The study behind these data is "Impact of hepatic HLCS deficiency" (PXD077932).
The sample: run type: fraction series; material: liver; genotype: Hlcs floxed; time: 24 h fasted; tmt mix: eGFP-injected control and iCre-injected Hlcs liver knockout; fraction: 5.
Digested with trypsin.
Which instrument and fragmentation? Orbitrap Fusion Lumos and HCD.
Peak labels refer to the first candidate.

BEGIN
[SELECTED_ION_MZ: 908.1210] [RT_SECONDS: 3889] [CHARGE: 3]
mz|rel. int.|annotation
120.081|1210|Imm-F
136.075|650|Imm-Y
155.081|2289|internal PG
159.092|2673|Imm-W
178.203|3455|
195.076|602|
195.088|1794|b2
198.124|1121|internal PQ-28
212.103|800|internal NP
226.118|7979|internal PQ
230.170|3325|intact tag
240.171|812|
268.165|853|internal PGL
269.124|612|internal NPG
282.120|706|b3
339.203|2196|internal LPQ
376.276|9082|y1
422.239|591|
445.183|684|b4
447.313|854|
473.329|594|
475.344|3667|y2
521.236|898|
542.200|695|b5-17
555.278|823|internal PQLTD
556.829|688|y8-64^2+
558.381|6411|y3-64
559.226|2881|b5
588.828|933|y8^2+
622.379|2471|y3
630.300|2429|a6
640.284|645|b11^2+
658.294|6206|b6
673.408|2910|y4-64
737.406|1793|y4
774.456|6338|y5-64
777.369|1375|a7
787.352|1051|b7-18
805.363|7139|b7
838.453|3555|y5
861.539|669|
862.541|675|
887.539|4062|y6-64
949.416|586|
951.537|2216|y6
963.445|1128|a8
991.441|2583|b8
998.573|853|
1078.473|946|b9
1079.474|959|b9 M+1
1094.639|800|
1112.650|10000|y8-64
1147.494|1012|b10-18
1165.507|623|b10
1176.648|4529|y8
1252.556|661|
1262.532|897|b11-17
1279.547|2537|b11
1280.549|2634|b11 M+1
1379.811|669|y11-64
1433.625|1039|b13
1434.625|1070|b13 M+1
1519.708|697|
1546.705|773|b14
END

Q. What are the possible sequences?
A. HGSYNVFWSSNPGLPQLTDM[Oxidation]VK[TMT6plex]
Reliability: 0.99